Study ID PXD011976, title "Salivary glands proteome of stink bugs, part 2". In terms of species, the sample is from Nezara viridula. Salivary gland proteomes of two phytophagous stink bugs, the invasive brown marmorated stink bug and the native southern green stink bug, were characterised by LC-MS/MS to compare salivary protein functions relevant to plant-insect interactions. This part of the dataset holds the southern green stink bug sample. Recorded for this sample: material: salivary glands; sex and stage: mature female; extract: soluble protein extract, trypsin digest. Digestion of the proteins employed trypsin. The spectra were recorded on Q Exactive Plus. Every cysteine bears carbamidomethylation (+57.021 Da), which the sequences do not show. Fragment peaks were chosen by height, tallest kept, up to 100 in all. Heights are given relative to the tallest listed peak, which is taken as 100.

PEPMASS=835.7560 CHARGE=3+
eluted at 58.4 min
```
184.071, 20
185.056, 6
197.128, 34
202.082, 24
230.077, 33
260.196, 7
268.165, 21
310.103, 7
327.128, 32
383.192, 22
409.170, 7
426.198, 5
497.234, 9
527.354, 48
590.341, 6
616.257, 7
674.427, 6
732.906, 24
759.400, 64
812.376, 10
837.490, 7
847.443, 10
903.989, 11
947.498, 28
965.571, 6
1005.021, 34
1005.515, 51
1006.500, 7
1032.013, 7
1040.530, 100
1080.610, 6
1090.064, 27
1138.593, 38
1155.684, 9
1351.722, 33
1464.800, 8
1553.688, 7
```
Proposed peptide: NDPVADSLNDIGDVDKYFPGLLK
Confidence: 99%
Mods: none
Mass error: +1.1 ppm
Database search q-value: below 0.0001
Stretches of unproven order: N1-D2, N9-D10, G12-D13, P19-L21, L22-K23
Fragment annotation: 197.128 [internal-PV], 202.082 [a2], 230.077 [b2], 260.196 [y2], 268.165 [internal-PVA], 310.103 [b3-NH3], 327.128 [b3], 383.192 [internal-DPVA], 409.170 [b4-NH3], 426.198 [b4], 497.234 [b5], 527.354 [y5], 590.341 [y10^2], 674.427 [y6], 732.906 [y13^2], 759.400 [y21^3], 812.376 [b8], 837.490 [y7], 847.443 [y15^2], 903.989 [y16^2], 947.498 [y17^2], 965.571 [y8], 1005.021 [y18^2], 1005.515 [y18^2 13C], 1032.013 [y19-NH3^2], 1040.530 [y19^2], 1080.610 [y9], 1090.064 [y20^2], 1138.593 [y21^2], 1351.722 [y12], 1464.800 [y13]